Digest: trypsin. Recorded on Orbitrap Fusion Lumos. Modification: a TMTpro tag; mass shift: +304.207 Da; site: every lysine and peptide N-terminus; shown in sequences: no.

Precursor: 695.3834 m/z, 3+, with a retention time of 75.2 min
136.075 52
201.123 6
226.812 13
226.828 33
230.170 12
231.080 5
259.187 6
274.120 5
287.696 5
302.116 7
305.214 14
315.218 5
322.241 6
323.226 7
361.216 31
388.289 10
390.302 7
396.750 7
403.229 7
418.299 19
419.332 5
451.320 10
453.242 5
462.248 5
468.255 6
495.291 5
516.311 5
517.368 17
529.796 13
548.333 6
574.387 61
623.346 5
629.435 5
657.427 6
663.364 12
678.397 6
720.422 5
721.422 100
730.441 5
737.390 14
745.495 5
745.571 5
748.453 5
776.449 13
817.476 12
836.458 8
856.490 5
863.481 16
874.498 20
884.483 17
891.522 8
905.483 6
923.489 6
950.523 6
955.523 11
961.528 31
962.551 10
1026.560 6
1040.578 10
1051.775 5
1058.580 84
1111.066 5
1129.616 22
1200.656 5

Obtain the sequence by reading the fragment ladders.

From precursor m/z 695.3834 and charge 3+, the neutral mass comes to 2083.128 Da.

y ions, from the C-terminus, starting at water plus a proton (19.018):
y(n) 403.229: +384.211 = an unread stretch
y(n) 516.311: +113.082 = L/I
y(n) 730.441: +214.130 = perhaps L/I + T (order unknown)
y(n) 817.476: +87.035 = S
y(n) 874.498: +57.022 = G
y(n) 961.528: +87.030 = S
y(n) 1058.580: +97.052 = P
y(n) 1129.616: +71.036 = A
y(n) 1200.656: +71.040 = A
How far from the last y ion to MH+? 883.48 = an unread stretch

The b ladder begins at 1.007 (a proton) and is read from the N-terminus:
b1 418.299: +417.292 = L/I with the terminal +304.21
b2 517.368: +99.069 = V
b3 574.387: +57.019 = G
b4 721.422: +147.035 = M(+15.99)
b5 884.483: +163.061 = Y
b6 955.523: +71.040 = A
b7 1026.560: +71.037 = A

The steps fix LVGM(ox)YAAPSGS<214.130>L<384.211>, where a mass stands for residues that they leave open. Any L could be I.

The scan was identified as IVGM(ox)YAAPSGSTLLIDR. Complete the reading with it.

TL accounts for the 214.130 gap (calc. 214.132).
IDR accounts for the 384.211 gap (calc. 384.212).
Calculated mass 2083.131 Da; observed 2083.128 Da.

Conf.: 99%
Fragment assignments: [(403.229, "y(3)"), (516.311, "y(4)"), (730.441, "y(6)"), (817.476, "y(7)"), (874.498, "y(8)"), (961.528, "y(9)"), (1058.580, "y(10)"), (529.796, "y(10)^2"), (1129.616, "y(11)"), (1200.656, "y(12)"), (418.299, "b(1)"), (517.368, "b(2)"), (574.387, "b(3)"), (721.422, "b(4)"), (884.483, "b(5)"), (955.523, "b(6)"), (1026.560, "b(7)"), (856.490, "y(8)-18"), (1040.578, "y(10)-18"), (657.427, "b(4)-64"), (891.522, "b(6)-64"), (390.302, "a(1)"), (136.075, "Imm-Y"), (305.214, "cleaved tag")]